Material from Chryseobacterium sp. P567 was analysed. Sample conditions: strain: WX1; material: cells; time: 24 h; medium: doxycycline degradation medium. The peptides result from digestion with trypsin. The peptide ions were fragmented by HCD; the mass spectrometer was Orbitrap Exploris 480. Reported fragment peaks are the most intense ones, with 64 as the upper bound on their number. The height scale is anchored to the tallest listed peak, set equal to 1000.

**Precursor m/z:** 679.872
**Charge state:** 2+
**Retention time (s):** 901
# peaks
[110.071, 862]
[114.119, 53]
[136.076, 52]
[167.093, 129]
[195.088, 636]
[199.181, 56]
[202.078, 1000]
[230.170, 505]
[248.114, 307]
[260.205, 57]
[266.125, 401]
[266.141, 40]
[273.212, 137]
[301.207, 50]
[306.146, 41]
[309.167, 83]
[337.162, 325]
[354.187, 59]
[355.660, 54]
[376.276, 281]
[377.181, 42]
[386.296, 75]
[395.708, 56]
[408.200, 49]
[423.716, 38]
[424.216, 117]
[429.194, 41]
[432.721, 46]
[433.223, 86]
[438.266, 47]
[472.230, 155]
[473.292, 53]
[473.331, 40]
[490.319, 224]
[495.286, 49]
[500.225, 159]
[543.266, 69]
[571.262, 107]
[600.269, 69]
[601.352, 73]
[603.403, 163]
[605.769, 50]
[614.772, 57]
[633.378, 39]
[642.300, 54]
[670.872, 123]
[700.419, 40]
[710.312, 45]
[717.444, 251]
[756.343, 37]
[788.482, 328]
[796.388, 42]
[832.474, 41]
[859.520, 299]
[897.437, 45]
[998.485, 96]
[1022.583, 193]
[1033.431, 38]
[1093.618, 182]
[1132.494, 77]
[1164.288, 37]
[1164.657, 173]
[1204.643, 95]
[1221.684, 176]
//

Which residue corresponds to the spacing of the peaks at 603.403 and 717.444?
Gap 114.041: asparagine (N), residue mass 114.043.

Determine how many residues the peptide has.
Its length is 11 residues.

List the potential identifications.
1. HGAAYAANLNK[TMT6plex] [very strong, 99%]

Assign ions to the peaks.
Imm-H at 110.071, Imm-Y at 136.076, a(2) at 167.093, b(2) at 195.088, whole tag at 230.170, b(3)-H2O at 248.114, b(3) at 266.125, int AAY at 306.146, a(4) at 309.167, b(4) at 337.162, y(1) at 376.276, int AAYA at 377.181, a(5) at 472.230, y(2)-NH3 at 473.292, y(2) at 490.319, b(5) at 500.225, a(6) at 543.266, b(6) at 571.262, y(3) at 603.403, b(7) at 642.300, parent-H2O(2+) at 670.872, y(4)-NH3 at 700.419, y(4) at 717.444, b(8) at 756.343, y(5) at 788.482, y(6) at 859.520, y(7) at 1022.583, y(8) at 1093.618, y(9) at 1164.657, y(10)-NH3 at 1204.643, y(10) at 1221.684